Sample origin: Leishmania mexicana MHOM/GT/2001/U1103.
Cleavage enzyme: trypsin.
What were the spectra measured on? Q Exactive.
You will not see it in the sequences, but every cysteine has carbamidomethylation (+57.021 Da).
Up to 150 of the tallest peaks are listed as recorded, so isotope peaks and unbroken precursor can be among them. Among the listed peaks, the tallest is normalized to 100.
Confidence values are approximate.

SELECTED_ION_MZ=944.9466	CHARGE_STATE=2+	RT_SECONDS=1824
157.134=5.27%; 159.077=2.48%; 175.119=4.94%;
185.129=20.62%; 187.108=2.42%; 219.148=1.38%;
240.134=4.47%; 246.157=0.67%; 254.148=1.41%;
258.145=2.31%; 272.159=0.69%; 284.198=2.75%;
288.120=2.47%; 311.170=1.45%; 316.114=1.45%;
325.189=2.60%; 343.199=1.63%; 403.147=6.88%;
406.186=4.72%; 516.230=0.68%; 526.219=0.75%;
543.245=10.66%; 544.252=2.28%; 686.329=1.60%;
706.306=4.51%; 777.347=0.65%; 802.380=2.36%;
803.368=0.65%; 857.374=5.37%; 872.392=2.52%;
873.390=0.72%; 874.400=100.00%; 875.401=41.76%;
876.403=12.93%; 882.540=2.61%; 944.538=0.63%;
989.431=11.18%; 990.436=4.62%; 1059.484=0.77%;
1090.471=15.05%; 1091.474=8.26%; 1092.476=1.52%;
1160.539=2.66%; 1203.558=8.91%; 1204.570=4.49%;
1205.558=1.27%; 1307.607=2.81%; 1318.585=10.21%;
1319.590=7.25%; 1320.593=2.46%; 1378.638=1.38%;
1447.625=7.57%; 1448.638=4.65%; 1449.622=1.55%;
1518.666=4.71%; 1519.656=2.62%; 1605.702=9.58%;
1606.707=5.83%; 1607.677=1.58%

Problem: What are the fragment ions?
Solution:
* 157.13 = a(2)
* 159.08 = SA internal
* 175.12 = y(1)
* 185.13 = b(2)
* 187.11 = VS internal
* 240.13 = AVS-H2O internal
* 246.16 = y(2)
* 258.15 = AVS internal
* 284.20 = b(3)
* 288.12 = SAE internal
* 316.11 = AED internal
* 403.15 = SAED internal
* 406.19 = y(3)
* 526.22 = y(4)-NH3
* 543.25 = y(4)
* 544.25 = y(4) iso1
* 686.33 = b(7)
* 706.31 = y(5)
* 777.35 = y(6)
* 857.37 = y(7)-NH3
* 874.40 = y(7)
* 875.40 = y(7) iso1
* 876.40 = y(7) iso2
* 989.43 = y(8)
* 990.44 = y(8) iso1
* 1090.47 = y(9)
* 1091.47 = y(9) iso1
* 1092.48 = y(9) iso2
* 1203.56 = y(10)
* 1204.57 = y(10) iso1
* 1318.59 = y(11)
* 1319.59 = y(11) iso1
* 1320.59 = y(11) iso2
* 1447.63 = y(12)
* 1448.64 = y(12) iso1
* 1518.67 = y(13)
* 1605.70 = y(14)
* 1606.71 = y(14) iso1

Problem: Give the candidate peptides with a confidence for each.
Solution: IAVSAEDLTDPAYHCAR
Estimated confidence: 99%
Alternatives: none in contention

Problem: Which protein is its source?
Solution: Leishmanolysin (LMXM_10_0460, E9AN53), residues 113 to 129 (not unique: other genes encoding it, 4).

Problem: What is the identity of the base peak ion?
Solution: For m/z 874.400, the assignment is y(7): the last 7 residues (PAYHCAR), charge 1+.

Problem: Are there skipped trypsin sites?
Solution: None were missed.